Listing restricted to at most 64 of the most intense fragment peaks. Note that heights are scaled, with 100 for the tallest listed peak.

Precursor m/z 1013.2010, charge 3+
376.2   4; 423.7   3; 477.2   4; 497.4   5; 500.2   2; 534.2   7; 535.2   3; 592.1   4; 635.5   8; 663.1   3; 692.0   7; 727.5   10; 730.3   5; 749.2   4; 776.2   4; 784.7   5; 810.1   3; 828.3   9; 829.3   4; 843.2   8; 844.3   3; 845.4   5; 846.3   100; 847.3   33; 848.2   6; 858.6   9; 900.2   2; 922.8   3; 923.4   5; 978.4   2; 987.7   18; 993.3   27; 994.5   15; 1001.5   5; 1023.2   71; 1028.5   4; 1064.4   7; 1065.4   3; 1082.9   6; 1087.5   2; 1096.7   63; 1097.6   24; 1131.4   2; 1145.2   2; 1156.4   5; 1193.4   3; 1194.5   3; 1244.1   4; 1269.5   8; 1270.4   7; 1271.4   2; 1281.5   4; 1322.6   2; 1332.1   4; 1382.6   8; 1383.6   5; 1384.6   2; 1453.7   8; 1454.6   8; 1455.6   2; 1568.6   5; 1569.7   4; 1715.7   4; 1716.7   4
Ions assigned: 376.2 -> y1, 423.7 -> y6(2+), 477.2 -> y2, 500.2 -> b3, 534.2 -> y3, 535.2 -> y3 M+1, 635.5 -> b10(2+), 727.5 -> b12(2+), 730.3 -> b5, 749.2 -> y5, 828.3 -> y13(2+) or y6-H2O, 843.2 -> b6, 844.3 -> b6 M+1, 846.3 -> y6, 847.3 -> y6 M+1, 858.6 -> b14(2+), 900.2 -> b7, 922.8 -> b15(2+), 978.4 -> b16-H2O(2+), 987.7 -> b16(2+), 993.3 -> y7, 1023.2 -> b17(2+), 1028.5 -> b8, 1064.4 -> y8, 1065.4 -> y8 M+1, 1087.5 -> b18-H2O(2+), 1096.7 -> b18(2+), 1156.4 -> b9, 1193.4 -> y9, 1194.5 -> y9 M+1, 1322.6 -> y10, 1382.6 -> b11, 1383.6 -> b11 M+1, 1453.7 -> b12, 1454.6 -> b12 M+1, 1568.6 -> b13, 1569.7 -> b13 M+1, 1715.7 -> b14, 1716.7 -> b14 M+1
Call: (tmt)-AAQTELGQQILADFEEAFPSQGTK(tmt)
Est. probability: 0.99
Modifications: a TMT 6/10/11-plex tag on the N-terminus and a TMT 6/10/11-plex tag on K24
Error: +0.1 ppm
Matched intensity: 78%
Source protein: Vacuolar protein sorting-associated protein 53 homolog (Vps53, Q8CCB4)
Taxon: Mus musculus
Order not fixed by the main ion series: A1-Q3, T4-E5, S20-Q21

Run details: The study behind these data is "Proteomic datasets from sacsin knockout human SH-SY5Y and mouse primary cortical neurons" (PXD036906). Biological source: Mus musculus. Digestion: trypsin. Fragmented by CID. Fragment m/z values are accurate only to about 0.5.